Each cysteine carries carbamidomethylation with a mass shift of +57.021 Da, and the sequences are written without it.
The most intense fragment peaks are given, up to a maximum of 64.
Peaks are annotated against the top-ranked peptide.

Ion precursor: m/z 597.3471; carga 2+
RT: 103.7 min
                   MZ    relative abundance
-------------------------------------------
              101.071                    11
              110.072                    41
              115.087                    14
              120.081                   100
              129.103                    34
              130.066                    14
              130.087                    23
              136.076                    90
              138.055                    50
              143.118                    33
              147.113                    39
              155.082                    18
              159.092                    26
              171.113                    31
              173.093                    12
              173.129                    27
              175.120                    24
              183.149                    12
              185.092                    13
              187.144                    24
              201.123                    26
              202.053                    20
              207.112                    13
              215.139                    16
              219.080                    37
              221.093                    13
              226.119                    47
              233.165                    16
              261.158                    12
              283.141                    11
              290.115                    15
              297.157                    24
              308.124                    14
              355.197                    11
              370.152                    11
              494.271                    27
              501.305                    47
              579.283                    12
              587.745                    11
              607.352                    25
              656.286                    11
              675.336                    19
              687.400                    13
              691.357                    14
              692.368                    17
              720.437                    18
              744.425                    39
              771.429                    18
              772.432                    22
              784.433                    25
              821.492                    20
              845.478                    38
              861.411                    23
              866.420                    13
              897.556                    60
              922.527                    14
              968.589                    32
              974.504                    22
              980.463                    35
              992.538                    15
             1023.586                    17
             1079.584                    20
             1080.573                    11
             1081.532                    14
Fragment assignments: 147.113 = y1 +K | 494.271 = y4 +TM[+15.9949]V | 607.352 = y5 +L | 720.437 = y6 +L | 821.492 = y7 +T | 922.527 = y8 +T | 1023.586 = y9 +T | 171.113 = b2 +VA | 129.103 = y1-H2O | 130.087 = y1-NH3 | 355.197 = b4-H2O | 143.118 = a2
Ranked matches:
1. VATTTLLTM[+15.9949]VK	very strong, 99%
Formula: C52H96N12O17S
Calculated mass: 1192.6737 Da
Share of listed intensity explained: 19%
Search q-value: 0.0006
Protein: Transport and golgi organization 6 homolog (TMCO7, A0A8V0XW65)
Protein's organism: Gallus gallus
Observed mass: 1192.680 Da
Order not fixed by the main ion series: V1-A2, T8-V10

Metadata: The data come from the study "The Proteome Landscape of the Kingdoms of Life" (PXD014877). Conditions of this sample: organism: Gallus gallus; fraction: high-pH fraction 7. Protein cleavage by trypsin. Instrument: Q Exactive, HCD.